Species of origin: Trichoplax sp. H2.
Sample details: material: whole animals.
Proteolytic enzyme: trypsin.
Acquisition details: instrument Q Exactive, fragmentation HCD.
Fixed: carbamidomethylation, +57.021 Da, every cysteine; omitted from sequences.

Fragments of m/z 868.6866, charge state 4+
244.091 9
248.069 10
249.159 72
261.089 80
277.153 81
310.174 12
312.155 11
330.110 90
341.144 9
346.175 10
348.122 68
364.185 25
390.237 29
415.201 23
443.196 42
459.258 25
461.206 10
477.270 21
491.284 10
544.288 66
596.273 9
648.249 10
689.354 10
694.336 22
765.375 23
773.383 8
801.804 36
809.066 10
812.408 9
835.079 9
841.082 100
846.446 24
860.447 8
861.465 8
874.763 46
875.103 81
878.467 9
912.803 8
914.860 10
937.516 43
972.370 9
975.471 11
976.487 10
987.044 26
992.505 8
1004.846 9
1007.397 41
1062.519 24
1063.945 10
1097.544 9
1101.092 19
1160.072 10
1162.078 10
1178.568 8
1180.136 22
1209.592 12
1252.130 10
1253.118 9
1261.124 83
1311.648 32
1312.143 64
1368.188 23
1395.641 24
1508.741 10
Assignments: y(2) 310.174 | y(4) 544.288 | y(7) 846.446 | y(8) 975.471 | y(9) 1062.519 | y(10) 1209.592 | y(12) 1395.641 | y(13) 1508.741 | y(19) 2+ 1097.544 | y(20) 2+ 1162.078 | y(22) 2+ 1261.124 | y(22) 3+ 841.082 | y(23) 2+ 1311.648 | y(23) 3+ 874.763 | y(24) 2+ 1368.188 | b(2) 261.089 | b(3) 348.122 | b(4) 461.206 | y(22)-H2O 2+ 1252.130 | b(3)-H2O 330.110 | b(4)-H2O 443.196 | internal IY-CO 249.159 | internal IY 277.153 | internal SIY-H2O 346.175 | internal SIY 364.185 | internal IYL 390.237 | internal SIYL 477.270 | internal YLIT 491.284 | y(23) 3+ M+1 875.103 | y(23) 2+ M+1 1312.143
Peptide candidates:
1. MESIYLITPTEESIDKIIADFSESSKPHYK	very strong, 99%
Calculated mass: 3470.7167 Da
Precursor mass error: +0.2 ppm
Backbone bonds with an ion: 16 of 29
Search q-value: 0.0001